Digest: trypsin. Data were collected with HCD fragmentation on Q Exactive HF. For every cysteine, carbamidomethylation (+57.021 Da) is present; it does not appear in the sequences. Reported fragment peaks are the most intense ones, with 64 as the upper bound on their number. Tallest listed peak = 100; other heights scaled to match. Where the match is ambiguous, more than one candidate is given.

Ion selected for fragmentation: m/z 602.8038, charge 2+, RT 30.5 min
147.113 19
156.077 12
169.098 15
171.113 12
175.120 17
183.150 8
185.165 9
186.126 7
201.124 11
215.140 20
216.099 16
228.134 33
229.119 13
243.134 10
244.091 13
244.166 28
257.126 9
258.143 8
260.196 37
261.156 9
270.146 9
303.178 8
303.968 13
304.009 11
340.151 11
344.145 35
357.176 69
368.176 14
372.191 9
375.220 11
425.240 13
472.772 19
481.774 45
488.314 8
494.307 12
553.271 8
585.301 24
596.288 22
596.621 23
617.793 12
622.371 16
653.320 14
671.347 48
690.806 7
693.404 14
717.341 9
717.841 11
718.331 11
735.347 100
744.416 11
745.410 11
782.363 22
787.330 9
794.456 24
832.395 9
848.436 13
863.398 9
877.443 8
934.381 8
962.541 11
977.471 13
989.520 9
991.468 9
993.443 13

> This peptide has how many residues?
The peptide is 10 residues long.

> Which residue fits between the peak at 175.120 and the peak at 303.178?
They sit 128.058 apart, and that matches glutamine (Q) (residue mass 128.059).

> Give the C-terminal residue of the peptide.
The residue is arginine (R).

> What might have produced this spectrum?
INELPSTM[Oxidation]QR - 0.99

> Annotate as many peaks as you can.
y1 at 175.12, b2 at 228.13, y2 at 303.18, b3-NH3 at 340.15, b3 at 357.18, y6^2+ at 368.18, y6-CH4SO at 671.35, y6-H2O at 717.34, y6 at 735.35, y7 at 848.44, y8 at 977.47

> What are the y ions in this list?
y1, y2, y6, y7 and y8.

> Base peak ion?
The signal at m/z 735.347 corresponds to y6, namely the last 6 residues (PSTMQR), charge 1+.

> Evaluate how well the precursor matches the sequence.
The computed m/z is 602.8032; the error is therefore +1.1 ppm.